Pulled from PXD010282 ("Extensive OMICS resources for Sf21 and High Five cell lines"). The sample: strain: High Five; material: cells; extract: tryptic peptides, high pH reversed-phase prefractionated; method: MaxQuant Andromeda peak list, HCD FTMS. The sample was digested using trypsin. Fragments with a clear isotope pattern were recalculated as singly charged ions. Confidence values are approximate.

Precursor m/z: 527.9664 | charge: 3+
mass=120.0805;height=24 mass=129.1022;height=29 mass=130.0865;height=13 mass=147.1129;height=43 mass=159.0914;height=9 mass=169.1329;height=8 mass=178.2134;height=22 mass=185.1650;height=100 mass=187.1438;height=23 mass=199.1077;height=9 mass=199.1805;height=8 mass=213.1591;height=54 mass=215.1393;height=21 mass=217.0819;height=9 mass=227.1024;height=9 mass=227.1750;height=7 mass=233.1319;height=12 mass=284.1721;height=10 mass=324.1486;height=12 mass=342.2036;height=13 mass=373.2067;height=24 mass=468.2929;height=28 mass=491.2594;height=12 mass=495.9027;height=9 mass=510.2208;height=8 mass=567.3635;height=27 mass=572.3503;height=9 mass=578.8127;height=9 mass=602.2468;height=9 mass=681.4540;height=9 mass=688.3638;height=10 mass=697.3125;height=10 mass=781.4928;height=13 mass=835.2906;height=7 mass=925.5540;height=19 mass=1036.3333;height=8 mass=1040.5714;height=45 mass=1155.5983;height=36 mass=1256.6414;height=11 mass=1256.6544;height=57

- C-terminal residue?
  Lysine, K.

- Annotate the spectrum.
  147.11 y1 +K | 284.17 y2 +H | 468.29 y4 +AL | 567.36 y5 +V | 781.49 y7 +TI | 925.55 y9 +GS | 1040.57 y10 +D | 1155.60 y11 +D | 1256.65 y12 +T | 213.16 b2 +IV | 129.10 y1-H2O | 130.09 y1-NH3 | 185.17 a2 | 187.14 int. IT-CO | 215.14 int. IT | 217.08 int. TD

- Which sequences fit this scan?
  1. IVITDDGSTIVALHK (99%)

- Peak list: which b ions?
  b2.

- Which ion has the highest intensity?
  Peak m/z 185.1650 -> a2: the first 2 residues (IV), charge 1+, minus CO.

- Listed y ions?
  y1, y2, y4, y5, y7, y9, y10, y11 and y12.